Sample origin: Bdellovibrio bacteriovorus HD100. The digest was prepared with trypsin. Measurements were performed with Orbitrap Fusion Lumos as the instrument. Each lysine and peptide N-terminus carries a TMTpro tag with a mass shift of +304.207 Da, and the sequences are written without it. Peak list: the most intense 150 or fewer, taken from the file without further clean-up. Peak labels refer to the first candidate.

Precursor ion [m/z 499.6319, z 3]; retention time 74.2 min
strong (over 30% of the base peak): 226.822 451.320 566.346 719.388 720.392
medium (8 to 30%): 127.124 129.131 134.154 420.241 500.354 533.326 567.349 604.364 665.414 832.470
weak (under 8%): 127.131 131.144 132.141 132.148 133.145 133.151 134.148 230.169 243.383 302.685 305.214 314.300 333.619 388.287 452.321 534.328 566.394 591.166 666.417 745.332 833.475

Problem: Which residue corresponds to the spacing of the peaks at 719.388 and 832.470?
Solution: Spacing 113.082 -> leucine or isoleucine (L/I), residue mass 113.084.

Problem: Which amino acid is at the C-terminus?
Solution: Lysine, i.e. K.

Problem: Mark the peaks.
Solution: 127.124: tag reporter, 127.131: tag reporter, 129.131: tag reporter, 131.144: tag reporter, 132.141: tag reporter, 132.148: tag reporter, 133.145: tag reporter, 133.151: tag reporter, 134.148: tag reporter, 134.154: tag reporter, 305.214: whole tag, 420.241: b1, 451.320: y1, 452.321: y1 iso1, 533.326: b2, 534.328: b2 iso1, 566.346: y2, 567.349: y2 iso1, 604.364: b3, 665.414: y3, 666.417: y3 iso1, 719.388: b4, 720.392: b4 iso1, 832.470: b5, 833.475: b5 iso1

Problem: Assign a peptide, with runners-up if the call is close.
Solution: DLADLVDK - 0.99